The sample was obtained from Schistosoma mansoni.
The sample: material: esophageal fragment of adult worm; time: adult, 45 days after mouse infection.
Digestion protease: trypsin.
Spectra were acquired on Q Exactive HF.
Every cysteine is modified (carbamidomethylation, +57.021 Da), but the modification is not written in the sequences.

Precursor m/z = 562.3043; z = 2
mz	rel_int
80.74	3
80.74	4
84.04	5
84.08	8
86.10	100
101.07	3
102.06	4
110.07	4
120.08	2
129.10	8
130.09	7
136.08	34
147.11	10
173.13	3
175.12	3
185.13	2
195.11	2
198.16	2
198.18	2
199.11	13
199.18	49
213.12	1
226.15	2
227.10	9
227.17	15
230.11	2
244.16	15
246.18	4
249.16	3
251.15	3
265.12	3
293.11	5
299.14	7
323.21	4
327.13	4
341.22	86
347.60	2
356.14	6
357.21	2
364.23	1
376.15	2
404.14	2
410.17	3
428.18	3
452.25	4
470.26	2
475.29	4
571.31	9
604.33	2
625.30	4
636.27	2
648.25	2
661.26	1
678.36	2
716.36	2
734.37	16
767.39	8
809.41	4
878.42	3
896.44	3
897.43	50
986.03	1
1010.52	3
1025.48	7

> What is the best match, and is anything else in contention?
{"IIYYTEPPK": "99%"}

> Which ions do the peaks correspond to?
147.11 y1; 244.16 y2; 341.22 y3; 470.26 y4; 571.31 y5; 734.37 y6; 897.43 y7; 1010.52 y8; 227.17 b2; 129.10 y1-H2O; 130.09 y1-NH3; 226.15 y2-H2O; 323.21 y3-H2O; 452.25 y4-H2O; 716.36 y6-H2O; 199.18 a2; 195.11 internal-PP; 199.11 internal-EP-CO; 227.10 internal-EP; 265.12 internal-YT; 299.14 internal-YY-CO; 327.13 internal-YY; 410.17 internal-YYT-H2O; 428.18 internal-YYT; 84.04 imm(E-H2O); 84.08 imm(K-NH3); 86.10 imm(L/I); 102.06 imm(E); 136.08 imm(Y)

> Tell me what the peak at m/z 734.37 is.
mz=734.37; ion=y6; description=the last 6 residues (YTEPPK), charge 1+

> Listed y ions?
y1, y2, y3, y4, y5, y6, y7 and y8.

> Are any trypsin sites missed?
No missed cleavages.